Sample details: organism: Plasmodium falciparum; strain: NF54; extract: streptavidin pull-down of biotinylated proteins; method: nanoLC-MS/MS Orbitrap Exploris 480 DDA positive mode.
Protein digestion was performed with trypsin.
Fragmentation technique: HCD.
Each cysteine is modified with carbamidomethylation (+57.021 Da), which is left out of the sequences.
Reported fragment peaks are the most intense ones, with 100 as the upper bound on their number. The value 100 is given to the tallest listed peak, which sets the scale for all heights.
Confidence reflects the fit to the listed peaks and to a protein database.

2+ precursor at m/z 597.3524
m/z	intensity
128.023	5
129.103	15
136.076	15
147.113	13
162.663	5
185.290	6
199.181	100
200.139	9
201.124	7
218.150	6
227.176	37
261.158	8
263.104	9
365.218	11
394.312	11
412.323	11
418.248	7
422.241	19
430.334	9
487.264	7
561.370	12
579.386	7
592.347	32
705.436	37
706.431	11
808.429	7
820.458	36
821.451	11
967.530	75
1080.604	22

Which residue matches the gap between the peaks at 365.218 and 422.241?
The separation is 57.023, consistent with glycine (G) at residue mass 57.021.

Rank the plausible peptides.
1. ILFDIGLGFAK (high)

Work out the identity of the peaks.
199.18 is a2; 967.53 is y9; 705.44 is y7; 227.18 is b2; 820.46 is y8; 592.35 is y6; 1080.60 is y10; 422.24 is y4; 129.10 is y1-H2O; 147.11 is y1; 365.22 is y3; 200.14 is y2-H2O; 263.10 is FD internal; 261.16 is LF internal; 201.12 is y2-NH3; 218.15 is y2

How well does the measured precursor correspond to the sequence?
Theoretical m/z = 597.3501, thus error = +3.9 ppm.